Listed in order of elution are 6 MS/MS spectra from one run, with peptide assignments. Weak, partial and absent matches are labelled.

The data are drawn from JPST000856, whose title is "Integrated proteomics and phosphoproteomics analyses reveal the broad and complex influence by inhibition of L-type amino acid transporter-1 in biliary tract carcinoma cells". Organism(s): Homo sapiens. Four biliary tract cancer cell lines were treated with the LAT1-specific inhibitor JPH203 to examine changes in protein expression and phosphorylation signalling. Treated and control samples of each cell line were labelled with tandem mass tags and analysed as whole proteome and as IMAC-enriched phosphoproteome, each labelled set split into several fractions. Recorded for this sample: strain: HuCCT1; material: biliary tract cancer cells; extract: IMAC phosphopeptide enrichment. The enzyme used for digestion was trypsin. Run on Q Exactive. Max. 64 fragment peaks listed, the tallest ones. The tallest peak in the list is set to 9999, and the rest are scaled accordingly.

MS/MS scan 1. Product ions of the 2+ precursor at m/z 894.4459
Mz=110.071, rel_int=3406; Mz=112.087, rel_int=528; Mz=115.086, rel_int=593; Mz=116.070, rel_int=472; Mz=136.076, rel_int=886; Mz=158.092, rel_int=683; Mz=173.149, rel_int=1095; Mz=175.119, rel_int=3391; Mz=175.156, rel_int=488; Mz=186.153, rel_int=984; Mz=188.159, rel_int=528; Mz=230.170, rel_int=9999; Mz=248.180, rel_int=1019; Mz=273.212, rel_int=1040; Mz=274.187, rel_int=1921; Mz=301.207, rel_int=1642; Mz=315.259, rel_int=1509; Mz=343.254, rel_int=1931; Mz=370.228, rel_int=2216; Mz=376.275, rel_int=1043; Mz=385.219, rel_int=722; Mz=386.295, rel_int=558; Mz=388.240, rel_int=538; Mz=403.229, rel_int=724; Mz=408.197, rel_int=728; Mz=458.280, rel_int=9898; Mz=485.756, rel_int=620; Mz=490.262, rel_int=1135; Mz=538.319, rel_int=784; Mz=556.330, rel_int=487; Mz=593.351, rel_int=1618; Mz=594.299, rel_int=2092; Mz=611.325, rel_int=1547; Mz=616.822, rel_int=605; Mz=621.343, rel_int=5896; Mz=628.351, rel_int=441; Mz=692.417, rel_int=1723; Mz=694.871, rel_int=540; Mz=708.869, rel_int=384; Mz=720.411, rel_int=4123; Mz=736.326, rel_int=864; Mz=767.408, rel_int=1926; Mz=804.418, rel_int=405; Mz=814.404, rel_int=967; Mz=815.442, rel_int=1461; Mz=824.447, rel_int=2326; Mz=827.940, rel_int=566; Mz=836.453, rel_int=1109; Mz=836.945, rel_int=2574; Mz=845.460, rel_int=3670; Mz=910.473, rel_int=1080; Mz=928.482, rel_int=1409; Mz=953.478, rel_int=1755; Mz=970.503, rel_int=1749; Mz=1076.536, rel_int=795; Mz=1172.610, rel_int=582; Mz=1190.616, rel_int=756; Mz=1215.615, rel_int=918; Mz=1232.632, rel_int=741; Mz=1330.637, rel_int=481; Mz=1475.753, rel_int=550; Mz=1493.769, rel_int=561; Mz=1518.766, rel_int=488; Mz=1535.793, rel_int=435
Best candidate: [TMT6plex]-LDYVPSSAS[Phospho]REVR
Reliability: 55%
Not ruled out: [TMT6plex]-LDYVPS[Phospho]SASREVR, probability 30%; [TMT6plex]-LDYVPSS[Phospho]ASREVR, probability 10%
The fragments leave the site open.
Fragment ions (top candidate):
* 112.087 = immonium R-NH3
* 136.076 = immonium Y
* 158.092 = y1-NH3
* 175.119 = y1
* 230.170 = cleaved tag
* 274.187 = y2
* 315.259 = a1
* 343.254 = b1
* 385.219 = y3-H2O
* 403.229 = y3
* 458.280 = b2
* 485.756 = y9-H3PO4++
* 593.351 = a3
* 616.822 = y11-H3PO4++
* 621.343 = b3
* 628.351 = y5-H3PO4
* 692.417 = a4
* 708.869 = b11-H3PO4++
* 720.411 = b4
* 845.460 = precursor-H3PO4++
* 970.503 = y9-H3PO4
* 1232.632 = y11-H3PO4

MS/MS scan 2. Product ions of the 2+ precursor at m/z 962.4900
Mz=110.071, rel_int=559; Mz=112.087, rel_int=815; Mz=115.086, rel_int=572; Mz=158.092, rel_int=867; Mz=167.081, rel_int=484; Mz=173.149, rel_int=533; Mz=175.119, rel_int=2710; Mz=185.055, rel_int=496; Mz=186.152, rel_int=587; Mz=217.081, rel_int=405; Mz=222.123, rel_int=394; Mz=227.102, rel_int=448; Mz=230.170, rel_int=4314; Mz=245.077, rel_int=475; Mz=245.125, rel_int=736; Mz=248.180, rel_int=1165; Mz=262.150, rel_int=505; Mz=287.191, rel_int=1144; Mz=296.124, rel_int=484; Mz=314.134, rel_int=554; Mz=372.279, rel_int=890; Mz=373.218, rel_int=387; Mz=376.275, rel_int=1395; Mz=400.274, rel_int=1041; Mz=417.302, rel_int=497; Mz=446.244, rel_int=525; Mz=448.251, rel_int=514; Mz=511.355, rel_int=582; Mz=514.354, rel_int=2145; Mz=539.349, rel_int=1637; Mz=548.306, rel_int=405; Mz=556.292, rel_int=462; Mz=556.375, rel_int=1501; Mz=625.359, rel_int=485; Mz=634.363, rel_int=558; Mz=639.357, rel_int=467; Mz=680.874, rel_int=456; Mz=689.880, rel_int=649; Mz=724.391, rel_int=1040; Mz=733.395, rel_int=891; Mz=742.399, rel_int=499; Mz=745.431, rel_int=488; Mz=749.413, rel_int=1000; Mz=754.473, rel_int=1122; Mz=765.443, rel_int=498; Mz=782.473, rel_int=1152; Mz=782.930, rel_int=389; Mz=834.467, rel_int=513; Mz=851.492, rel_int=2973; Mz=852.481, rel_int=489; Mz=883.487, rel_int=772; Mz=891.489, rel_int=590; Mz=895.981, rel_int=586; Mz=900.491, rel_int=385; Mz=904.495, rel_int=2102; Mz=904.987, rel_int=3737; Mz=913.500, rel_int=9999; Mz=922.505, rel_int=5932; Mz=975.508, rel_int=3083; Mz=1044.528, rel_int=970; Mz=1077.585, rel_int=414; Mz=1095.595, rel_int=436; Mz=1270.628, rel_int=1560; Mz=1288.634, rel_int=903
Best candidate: [TMT6plex]-TDSVIIADQT[Phospho]PTPTR
Reliability: 20%
Not ruled out: [TMT6plex]-TDSVIIADQTPT[Phospho]PTR, probability 15%; [TMT6plex]-TDSVIIADQTPTPT[Phospho]R, probability 5%; none of these, probability 60%
The fragments leave the site open.
Fragment ions (top candidate):
* 112.087 = immonium R-NH3
* 158.092 = y1-NH3
* 175.119 = y1
* 230.170 = cleaved tag
* 373.218 = y3
* 446.244 = b2
* 745.431 = b5
* 913.500 = precursor-H3PO4++

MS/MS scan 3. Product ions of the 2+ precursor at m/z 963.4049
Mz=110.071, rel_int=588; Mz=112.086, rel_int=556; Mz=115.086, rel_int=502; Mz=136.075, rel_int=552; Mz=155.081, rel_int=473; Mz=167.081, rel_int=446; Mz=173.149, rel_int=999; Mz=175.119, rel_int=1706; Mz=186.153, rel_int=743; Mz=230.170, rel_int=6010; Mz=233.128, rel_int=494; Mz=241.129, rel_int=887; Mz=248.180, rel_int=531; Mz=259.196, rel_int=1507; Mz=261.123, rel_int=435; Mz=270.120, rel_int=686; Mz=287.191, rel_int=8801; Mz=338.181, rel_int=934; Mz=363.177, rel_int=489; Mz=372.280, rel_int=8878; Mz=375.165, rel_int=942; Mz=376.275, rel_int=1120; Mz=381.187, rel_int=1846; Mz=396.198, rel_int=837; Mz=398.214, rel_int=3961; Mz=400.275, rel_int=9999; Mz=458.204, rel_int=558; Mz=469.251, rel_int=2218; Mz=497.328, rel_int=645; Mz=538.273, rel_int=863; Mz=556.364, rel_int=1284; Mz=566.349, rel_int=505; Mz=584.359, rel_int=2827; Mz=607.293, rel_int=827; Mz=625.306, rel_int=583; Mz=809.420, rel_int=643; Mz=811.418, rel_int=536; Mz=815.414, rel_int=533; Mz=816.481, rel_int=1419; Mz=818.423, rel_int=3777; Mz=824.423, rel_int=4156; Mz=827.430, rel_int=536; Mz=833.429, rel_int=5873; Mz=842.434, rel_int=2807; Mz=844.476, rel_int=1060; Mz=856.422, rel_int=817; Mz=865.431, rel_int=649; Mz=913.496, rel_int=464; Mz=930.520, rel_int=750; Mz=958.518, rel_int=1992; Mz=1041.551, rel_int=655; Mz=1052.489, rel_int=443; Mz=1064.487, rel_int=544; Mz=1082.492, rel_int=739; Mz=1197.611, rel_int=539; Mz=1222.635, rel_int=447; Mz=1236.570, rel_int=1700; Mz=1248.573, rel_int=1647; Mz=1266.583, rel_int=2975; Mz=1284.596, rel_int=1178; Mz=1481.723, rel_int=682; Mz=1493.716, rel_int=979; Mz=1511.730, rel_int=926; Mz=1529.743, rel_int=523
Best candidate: [TMT6plex]-GLPSPYNM[Oxidation]SS[Phospho]APGS[Phospho]R
Reliability: 55%
Not ruled out: [TMT6plex]-GLPSPYNM[Oxidation]S[Phospho]SAPGS[Phospho]R, probability 45%
The fragments leave the site open.
Fragment ions (top candidate):
* 112.086 = immonium R-NH3
* 136.075 = immonium Y
* 155.081 = PG internal
* 175.119 = y1
* 230.170 = cleaved tag
* 233.128 = PY-CO internal
* 259.196 = a1
* 261.123 = PY internal
* 287.191 = b1
* 372.280 = a2
* 375.165 = PYN internal
* 398.214 = y4-H3PO4
* 400.275 = b2
* 469.251 = y5-H3PO4
* 497.328 = b3
* 556.364 = a4
* 566.349 = b4-H2O
* 584.359 = b4
* 816.481 = a6
* 844.476 = b6
* 930.520 = a7
* 958.518 = b7
* 1041.551 = b8-CH4SO

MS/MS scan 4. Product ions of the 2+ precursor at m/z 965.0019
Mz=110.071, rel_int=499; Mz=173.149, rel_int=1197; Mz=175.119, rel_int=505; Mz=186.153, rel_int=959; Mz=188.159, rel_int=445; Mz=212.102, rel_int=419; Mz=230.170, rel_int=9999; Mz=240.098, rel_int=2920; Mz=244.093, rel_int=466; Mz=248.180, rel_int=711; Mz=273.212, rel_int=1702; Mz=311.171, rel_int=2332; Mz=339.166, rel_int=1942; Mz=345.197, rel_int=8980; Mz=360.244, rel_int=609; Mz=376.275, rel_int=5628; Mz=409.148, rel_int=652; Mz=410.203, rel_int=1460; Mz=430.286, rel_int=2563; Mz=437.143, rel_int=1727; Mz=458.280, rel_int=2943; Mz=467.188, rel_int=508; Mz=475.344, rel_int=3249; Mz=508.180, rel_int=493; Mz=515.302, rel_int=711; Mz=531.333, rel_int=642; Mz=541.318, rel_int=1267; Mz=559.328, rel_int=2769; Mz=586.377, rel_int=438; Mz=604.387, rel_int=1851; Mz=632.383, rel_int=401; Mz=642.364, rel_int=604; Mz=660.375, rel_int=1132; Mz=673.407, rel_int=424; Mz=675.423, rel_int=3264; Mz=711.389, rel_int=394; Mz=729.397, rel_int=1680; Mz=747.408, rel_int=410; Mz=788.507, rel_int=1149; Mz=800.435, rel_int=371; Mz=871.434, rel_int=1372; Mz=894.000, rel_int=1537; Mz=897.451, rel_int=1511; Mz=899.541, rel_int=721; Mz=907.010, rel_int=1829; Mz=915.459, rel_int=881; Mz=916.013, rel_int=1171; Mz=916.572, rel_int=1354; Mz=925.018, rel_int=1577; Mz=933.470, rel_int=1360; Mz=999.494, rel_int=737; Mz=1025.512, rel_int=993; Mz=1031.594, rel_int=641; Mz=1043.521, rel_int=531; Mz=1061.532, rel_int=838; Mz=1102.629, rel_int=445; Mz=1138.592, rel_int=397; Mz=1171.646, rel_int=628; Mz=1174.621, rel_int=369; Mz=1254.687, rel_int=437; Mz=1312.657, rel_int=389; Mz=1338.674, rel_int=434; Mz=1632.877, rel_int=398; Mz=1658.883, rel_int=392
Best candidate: [TMT6plex]-DITTS[Phospho]ADQIAEVK[TMT6plex]
Reliability: 98%
Precursor error: -0.9 ppm
Residues the ladder does not order: none
Fragment ions:
* 230.170 = cleaved tag
* 244.093 = DQ internal
* 345.197 = b1
* 376.275 = y1
* 430.286 = a2
* 458.280 = b2
* 475.344 = y2
* 531.333 = a3
* 541.318 = b3-H2O
* 559.328 = b3
* 586.377 = y3-H2O
* 604.387 = y3
* 632.383 = a4
* 642.364 = b4-H2O
* 660.375 = b4
* 675.423 = y4
* 729.397 = b5-H3PO4
* 788.507 = y5
* 800.435 = b6-H3PO4
* 899.541 = y6-NH3
* 915.459 = b7-H3PO4
* 916.013 = precursor-H3PO4++
* 916.572 = y6
* 1031.594 = y7
* 1043.521 = b8-H3PO4
* 1102.629 = y8
* 1171.646 = y9-H3PO4

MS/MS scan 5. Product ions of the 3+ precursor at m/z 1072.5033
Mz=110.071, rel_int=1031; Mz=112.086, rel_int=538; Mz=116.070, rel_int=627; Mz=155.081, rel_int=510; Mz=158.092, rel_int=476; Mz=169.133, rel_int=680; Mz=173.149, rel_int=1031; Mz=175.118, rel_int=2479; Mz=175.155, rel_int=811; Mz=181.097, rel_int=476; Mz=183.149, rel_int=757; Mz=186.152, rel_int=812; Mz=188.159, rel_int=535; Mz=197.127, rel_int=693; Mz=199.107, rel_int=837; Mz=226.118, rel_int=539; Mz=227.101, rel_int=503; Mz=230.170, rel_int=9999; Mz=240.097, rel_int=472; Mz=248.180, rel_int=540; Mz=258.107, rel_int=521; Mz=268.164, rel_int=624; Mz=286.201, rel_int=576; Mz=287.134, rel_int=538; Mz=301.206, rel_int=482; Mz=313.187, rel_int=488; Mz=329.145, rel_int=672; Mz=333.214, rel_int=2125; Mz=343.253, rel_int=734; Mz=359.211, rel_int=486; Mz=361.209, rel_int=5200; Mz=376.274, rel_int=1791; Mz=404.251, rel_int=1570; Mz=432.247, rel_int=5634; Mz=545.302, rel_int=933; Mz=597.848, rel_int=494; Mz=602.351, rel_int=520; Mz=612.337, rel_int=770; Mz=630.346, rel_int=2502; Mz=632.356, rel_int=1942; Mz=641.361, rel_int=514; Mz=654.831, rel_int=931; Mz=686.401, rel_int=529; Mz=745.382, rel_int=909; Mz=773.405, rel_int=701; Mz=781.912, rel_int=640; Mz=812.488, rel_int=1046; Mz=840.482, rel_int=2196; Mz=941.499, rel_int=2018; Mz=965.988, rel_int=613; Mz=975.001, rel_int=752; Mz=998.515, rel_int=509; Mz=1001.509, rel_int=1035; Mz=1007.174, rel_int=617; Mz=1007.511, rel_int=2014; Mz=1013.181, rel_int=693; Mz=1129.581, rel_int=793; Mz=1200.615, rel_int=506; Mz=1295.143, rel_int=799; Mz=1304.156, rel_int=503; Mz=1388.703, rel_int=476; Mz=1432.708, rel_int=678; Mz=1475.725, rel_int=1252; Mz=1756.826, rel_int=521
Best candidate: [TMT6plex]-MAPTPIPTRS[Phospho]PS[Phospho]DSSTASTPVAEQIER
Reliability: 55%
Not ruled out: [TMT6plex]-MAPTPIPTRS[Phospho]PSDS[Phospho]STASTPVAEQIER, probability 30%
The fragments leave the site open.
Fragment ions (top candidate):
* 112.086 = immonium R-NH3
* 158.092 = y1-NH3
* 169.133 = PV-CO internal
* 175.118 = y1
* 181.097 = PT-H2O internal
* 197.127 = PV internal
* 199.107 = PT internal
* 230.170 = cleaved tag
* 240.097 = EQ-H2O internal
* 258.107 = EQ internal
* 268.164 = PVA internal
* 287.134 = y2-NH3
* 329.145 = AEQ internal
* 333.214 = a1
* 361.209 = b1
* 404.251 = a2
* 432.247 = b2
* 545.302 = y4
* 597.848 = b9++
* 602.351 = a4
* 612.337 = b4-H2O
* 630.346 = b4
* 632.356 = b10-H3PO4++
* 745.382 = y6
* 812.488 = a6
* 840.482 = b6
* 941.499 = y8
* 1129.581 = y10
* 1200.615 = y11
* 1388.703 = y13
* 1475.725 = y14
* 1756.826 = y17-H3PO4

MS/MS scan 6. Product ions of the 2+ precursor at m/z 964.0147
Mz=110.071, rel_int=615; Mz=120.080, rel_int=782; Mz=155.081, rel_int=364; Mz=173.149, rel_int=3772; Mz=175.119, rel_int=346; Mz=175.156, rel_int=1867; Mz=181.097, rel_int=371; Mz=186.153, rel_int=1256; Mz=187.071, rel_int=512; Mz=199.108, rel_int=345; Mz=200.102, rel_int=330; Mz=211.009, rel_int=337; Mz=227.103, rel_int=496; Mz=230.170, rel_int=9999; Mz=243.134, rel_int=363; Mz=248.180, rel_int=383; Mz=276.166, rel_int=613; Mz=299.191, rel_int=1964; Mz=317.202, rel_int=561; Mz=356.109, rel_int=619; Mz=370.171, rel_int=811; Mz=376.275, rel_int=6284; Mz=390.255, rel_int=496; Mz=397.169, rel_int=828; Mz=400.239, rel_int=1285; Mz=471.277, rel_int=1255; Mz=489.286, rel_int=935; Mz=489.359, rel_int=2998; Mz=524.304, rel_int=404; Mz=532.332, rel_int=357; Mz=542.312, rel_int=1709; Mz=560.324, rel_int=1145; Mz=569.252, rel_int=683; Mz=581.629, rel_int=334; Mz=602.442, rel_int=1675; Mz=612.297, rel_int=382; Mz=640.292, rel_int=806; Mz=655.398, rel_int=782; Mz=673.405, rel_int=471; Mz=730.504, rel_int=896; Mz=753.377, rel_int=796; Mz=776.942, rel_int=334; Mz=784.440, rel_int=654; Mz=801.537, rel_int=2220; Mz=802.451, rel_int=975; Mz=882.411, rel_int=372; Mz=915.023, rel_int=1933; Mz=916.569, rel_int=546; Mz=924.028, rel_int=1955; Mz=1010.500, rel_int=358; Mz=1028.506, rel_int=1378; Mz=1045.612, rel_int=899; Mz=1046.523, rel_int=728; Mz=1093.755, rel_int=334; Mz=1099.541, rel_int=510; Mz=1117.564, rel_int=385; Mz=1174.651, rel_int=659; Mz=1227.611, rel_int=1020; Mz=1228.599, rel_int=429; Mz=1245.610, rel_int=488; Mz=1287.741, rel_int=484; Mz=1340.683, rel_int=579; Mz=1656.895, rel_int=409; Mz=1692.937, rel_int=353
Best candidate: [TMT6plex]-S[Phospho]TAALEEDAQILK[TMT6plex]
Reliability: 80%
Not ruled out: [TMT6plex]-ST[Phospho]AALEEDAQILK[TMT6plex], probability 15%
The fragments leave the site open.
Fragment ions (top candidate):
* 187.071 = DA internal
* 200.102 = AQ internal
* 230.170 = cleaved tag
* 243.134 = LE internal
* 376.275 = y1
* 397.169 = b1
* 400.239 = b2-H3PO4
* 471.277 = b3-H3PO4
* 489.359 = y2
* 542.312 = b4-H3PO4
* 569.252 = b3
* 602.442 = y3
* 612.297 = a4
* 640.292 = b4
* 655.398 = b5-H3PO4
* 730.504 = y4
* 753.377 = b5
* 784.440 = b6-H3PO4
* 801.537 = y5
* 882.411 = b6
* 915.023 = precursor-H3PO4++
* 916.569 = y6
* 1028.506 = b8-H3PO4
* 1045.612 = y7
* 1099.541 = b9-H3PO4
* 1174.651 = y8
* 1227.611 = b10-H3PO4
* 1287.741 = y9
* 1340.683 = b11-H3PO4